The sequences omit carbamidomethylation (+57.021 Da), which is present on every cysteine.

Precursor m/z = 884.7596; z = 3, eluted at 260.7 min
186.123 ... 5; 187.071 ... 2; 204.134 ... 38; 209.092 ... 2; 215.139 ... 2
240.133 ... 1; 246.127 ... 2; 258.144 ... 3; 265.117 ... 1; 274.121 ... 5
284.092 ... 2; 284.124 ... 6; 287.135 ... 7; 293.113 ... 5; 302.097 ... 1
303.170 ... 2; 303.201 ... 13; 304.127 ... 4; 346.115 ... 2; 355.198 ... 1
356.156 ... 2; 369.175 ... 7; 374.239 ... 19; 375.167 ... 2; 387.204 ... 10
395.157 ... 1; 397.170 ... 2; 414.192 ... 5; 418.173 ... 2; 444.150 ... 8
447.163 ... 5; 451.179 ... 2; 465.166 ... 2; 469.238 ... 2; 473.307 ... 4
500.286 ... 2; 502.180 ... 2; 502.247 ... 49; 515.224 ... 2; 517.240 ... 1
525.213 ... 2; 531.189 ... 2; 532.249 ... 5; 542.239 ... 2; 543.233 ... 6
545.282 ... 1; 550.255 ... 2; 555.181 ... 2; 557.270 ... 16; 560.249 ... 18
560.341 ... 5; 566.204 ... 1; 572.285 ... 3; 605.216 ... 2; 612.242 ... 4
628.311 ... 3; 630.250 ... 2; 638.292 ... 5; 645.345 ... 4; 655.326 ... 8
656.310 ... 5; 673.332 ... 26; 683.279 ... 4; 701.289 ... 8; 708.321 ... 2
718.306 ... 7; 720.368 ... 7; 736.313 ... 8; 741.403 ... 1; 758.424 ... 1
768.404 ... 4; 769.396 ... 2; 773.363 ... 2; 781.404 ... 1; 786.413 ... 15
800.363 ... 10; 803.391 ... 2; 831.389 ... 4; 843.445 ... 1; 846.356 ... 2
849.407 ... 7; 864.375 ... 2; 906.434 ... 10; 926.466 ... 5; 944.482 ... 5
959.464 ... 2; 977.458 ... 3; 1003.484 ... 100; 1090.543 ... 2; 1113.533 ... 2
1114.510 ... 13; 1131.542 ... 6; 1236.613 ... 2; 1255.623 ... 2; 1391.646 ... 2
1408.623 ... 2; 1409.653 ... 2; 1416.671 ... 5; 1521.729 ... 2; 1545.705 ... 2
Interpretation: TGQCLIIGTYEN(deam)GIQPGECSVAVGK 95%
Mods: deamidation on N12; Monoisotopic mass: 2651.2571 Da; Precursor mass error: -0.1 ppm; Protein: Profilin (TRIADDRAFT_35180, B3RIX1); Residues whose order the peaks leave open: T1-Q3, N12-G13, G24-K25
Interpreted peaks:
- 1003.48: y(10)
- 502.25: y(10)^2
- 204.13: y(2)
- 673.33: b(6)
- 374.24: y(4)
- 560.25: b(5)
- 557.27: y(11)-H2O^2
- 786.41: b(7)
- 1114.51: y(11)-NH3
- 303.20: y(3)
- 906.43: y(9)
- 387.20: int. CLI
- 655.33: b(6)-H2O
- 849.41: y(8)
- 720.37: y(7)
- 287.14: b(3)
- 284.12: int. PGE
- 1131.54: y(11)
- 447.16: b(4)
- 274.12: int. CL
- 293.11: int. YE
- 656.31: b(6)-NH3
- 944.48: b(9)
- 560.34: y(6)
- 926.47: b(9)-H2O
- 186.12: y(2)-H2O
- 1416.67: y(14)
- 831.39: y(8)-H2O
- 768.40: b(7)-H2O
- 473.31: y(5)
- 258.14: int. SVA
- 246.13: int. CL-CO
- 451.18: int. GTYE
- 630.25: int. PGECSV
- 1408.62: b(13)
- 418.17: int. CSVA
- 187.07: int. GE
- 531.19: int. PGECS
- 500.29: int. CLII
- 1521.73: b(14)
- 542.24: b(5)-H2O
- 769.40: b(7)-NH3
- 1545.71: y(15)
- 346.12: int. GQC
- 1113.53: y(11)-H2O
- 773.36: y(15)^2
- 758.42: a(7)
- 265.12: int. TY
- 843.45: b(8)
- 240.13: int. SVA-H2O
- 302.10: int. EN(deam)G

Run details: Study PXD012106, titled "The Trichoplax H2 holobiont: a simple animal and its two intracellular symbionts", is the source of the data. Derived from Trichoplax sp. H2. Sample conditions: material: whole animals. The protease used was trypsin. Spectra were recorded on Q Exactive using HCD fragmentation.